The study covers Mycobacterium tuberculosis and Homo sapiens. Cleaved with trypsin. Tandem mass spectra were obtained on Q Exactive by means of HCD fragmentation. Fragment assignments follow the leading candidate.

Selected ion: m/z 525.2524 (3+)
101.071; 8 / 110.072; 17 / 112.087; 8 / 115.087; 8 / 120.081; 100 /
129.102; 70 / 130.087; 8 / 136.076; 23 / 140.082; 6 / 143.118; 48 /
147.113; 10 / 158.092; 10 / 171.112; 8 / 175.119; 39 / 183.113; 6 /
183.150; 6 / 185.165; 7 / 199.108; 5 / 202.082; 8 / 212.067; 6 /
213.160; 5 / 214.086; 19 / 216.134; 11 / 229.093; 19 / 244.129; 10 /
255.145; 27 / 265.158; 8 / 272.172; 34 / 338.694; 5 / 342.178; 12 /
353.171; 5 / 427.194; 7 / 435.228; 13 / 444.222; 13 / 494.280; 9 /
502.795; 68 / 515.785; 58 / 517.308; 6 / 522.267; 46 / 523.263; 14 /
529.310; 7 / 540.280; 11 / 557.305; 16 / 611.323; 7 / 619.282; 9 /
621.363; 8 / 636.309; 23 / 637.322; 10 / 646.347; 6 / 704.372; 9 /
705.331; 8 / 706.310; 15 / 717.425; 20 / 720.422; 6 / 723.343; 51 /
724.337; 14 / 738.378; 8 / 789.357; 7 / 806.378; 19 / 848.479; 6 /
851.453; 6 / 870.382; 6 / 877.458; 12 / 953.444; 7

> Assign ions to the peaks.
175.119 y1 +R | 272.172 y2 +P | 522.267 y4 +SY | 636.309 y5 +N | 723.343 y6 +S | 870.382 y7 +M(ox) | 216.134 b2 +SK | 444.222 b4 +NN | 557.305 b5 +I | 704.372 b6 +F | 158.092 y1-NH3 | 255.145 y2-NH3 | 619.282 y5-NH3 | 705.331 y6-H2O | 706.310 y6-NH3 | 353.171 y6-H2O++ | 806.378 y7-CH4SO | 953.444 y8-CH4SO | 199.108 b2-NH3 | 427.194 b4-NH3 | 540.280 b5-NH3 | 529.310 a5 | 202.082 int SN | 229.093 int NN | 342.178 int NNI | 112.087 imm. R-NH3 | 120.081 imm. F | 136.076 imm. Y

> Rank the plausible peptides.
  SKNNIFM(ox)SNSYPR (prob. 98%)

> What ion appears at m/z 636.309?
m/z 636.309 = y5; the last 5 residues (NSYPR), charge 1+.

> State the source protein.
Myeloperoxidase (MPO, P05164, Homo sapiens), residues 713 to 725.